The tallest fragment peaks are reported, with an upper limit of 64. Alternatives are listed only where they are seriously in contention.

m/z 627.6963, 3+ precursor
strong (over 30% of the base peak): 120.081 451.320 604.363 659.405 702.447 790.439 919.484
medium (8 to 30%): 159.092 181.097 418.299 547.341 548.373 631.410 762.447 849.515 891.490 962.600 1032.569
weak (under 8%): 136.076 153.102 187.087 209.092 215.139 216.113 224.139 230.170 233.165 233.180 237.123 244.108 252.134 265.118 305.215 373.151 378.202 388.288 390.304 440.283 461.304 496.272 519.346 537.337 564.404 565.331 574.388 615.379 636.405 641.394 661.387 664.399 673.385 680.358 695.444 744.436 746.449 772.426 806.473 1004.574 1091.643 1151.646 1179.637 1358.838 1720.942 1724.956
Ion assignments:
120.081 imm(F)
153.102 internal T[-18.0106]P-CO
159.092 imm(W)
181.097 internal T[-18.0106]P
216.113 internal GW-CO
244.108 internal GW
252.134 internal AT[-18.0106]P
305.215 whole tag
373.151 internal EGW
390.304 a1
418.299 b1
451.320 y1
519.346 a2
547.341 b2
548.373 y2
604.363 b3
631.410 y3
702.447 y4
762.447 a4
772.426 b4-H2O
790.439 b4
849.515 y5
891.490 a5
919.484 b5
962.600 y6
1004.574 a6
1032.569 b6
1091.643 y7
1151.646 a7
1179.637 b7
Proposed sequence: [+304.2071]-LEGWELFAT[-18.0106]PK[+304.2071]
P(correct): 90%
Explained intensity: 80%
Bond coverage: 10 of 10
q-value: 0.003

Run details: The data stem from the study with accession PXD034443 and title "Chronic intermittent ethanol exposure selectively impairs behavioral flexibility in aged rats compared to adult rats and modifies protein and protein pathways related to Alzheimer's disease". Organism of origin: Rattus norvegicus. Enzymatic digestion was performed using trypsin. The measurements were made on Q Exactive HF.